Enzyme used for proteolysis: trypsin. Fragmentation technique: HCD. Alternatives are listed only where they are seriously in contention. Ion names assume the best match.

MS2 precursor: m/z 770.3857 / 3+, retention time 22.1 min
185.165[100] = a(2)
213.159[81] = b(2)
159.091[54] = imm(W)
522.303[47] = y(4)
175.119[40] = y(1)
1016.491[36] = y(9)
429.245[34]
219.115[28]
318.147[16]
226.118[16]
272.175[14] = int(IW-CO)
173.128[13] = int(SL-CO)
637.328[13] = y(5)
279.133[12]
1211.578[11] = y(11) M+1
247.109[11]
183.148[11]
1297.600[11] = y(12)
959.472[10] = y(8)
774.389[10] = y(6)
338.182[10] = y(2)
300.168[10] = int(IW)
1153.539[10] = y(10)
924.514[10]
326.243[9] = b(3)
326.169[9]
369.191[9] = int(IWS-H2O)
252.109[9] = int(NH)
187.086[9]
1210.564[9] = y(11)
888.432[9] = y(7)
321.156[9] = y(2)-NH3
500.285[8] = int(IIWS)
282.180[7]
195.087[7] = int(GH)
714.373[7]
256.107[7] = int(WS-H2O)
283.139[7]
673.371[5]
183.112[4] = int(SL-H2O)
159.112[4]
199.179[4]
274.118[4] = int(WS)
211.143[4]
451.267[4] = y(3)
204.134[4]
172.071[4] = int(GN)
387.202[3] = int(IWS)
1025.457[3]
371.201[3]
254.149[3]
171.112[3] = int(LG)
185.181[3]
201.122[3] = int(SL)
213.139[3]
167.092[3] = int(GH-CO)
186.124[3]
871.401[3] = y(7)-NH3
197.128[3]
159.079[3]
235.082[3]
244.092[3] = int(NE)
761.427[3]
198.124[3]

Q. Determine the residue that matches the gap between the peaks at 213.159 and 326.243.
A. The distance between the peaks is 113.084, which fits the residue mass of leucine or isoleucine (L/I), 113.084.

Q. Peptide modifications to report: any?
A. The answer is no.

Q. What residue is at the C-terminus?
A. R, that is, arginine.

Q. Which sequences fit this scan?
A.
#1 VIIWSLGNESGHGANHDALYR (0.99)

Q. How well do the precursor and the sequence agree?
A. Error in ppm: +0.2 (calculated m/z 770.3856).

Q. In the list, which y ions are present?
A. y1, y2, y3, y4, y5, y6, y7, y8, y9, y10, y11 and y12.

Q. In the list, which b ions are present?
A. b2 and b3.

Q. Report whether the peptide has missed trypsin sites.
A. No, none.